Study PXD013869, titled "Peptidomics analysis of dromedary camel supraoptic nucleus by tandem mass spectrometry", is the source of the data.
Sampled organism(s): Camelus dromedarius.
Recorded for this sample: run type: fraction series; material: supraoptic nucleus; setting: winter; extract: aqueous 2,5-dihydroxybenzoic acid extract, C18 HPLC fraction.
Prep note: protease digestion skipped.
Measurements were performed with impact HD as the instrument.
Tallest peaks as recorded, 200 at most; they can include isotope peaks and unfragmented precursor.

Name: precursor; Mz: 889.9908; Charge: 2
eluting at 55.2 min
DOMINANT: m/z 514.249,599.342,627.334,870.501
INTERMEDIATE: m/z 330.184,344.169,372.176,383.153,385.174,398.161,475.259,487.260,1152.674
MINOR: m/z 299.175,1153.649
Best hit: LEEAALPGQPVKAPVM[Oxidation]L - 0.90
PTMs: oxidation on M16 | Chemical formula: C80H135N19O24S | Calculated mass: 1777.9648 Da | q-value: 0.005 | Protein: Amino acid transporter heavy chain SLC3A2 (Cadr_000014313, A0A5N4DNW8) | Location: 390-406 | Protein's organism: Camelus dromedarius | Measured neutral mass: 1777.967 Da
Marked peaks:
mz,ion
372.176,b3
475.259,y4
514.249,b5
599.342,a6
627.334,b6
870.501,y8